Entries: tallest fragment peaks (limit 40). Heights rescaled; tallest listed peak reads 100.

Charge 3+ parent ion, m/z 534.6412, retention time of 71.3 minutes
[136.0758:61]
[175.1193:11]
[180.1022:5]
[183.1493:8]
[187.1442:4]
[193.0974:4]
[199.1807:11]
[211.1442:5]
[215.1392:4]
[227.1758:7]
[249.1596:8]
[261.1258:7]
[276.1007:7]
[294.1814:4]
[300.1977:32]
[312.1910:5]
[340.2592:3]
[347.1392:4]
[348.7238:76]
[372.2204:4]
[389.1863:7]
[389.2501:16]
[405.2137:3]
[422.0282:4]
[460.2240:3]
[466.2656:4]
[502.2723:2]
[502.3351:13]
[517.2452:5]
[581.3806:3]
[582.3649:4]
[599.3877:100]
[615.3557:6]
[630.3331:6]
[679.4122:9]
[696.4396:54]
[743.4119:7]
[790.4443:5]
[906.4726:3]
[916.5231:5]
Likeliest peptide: LILM(+15.99)QAGYPPITIR (near certain, 99%)
Modified residues: oxidation on M4
Elemental formula: C74H124N18O19S
Error: +0.4 ppm
Matched intensity: 92%
Bonds covered: 10 of 13
Protein match: Protein adenylyltransferase FICD (FICD, Q9BVA6)
Measured neutral mass: 1600.902 Da
Residues whose order the peaks leave open: M4-Q5, T12-I13
Marked peaks:
599.3877,y5
348.7238,y6++
136.0758,imm(Y)
696.4396,y6
300.1977,y5++
389.2501,y3
502.3351,y4
175.1193,y1
199.1807,a2
679.4122,y6-NH3
183.1493,PI-CO internal
276.1007,M(+15.99)Q internal
743.4119,b7
389.1863,LM(+15.99)Q internal
227.1758,b2
261.1258,LM(+15.99) internal
615.3557,b5
211.1442,PI internal
312.1910,PIT internal
916.5231,y8
372.2204,y3-NH3
294.1814,PIT-H2O internal
215.1392,IT internal
187.1442,IT-CO internal
582.3649,y5-NH3
347.1392,M(+15.99)QA internal
460.2240,LM(+15.99)QA internal
581.3806,y5-H2O
340.2592,b3
906.4726,b8
502.2723,ILM(+15.99)Q internal

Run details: The sample was prepared from Homo sapiens. HEK cell lysates AMPylated in vitro with HYPE variants and alkyne ATP probe, enrichment and tryptic digestion, LC-MS/MS on a Q Exactive. Recorded for this sample: method: LC-MS/MS Q Exactive. Note that fragmentation was by HCD.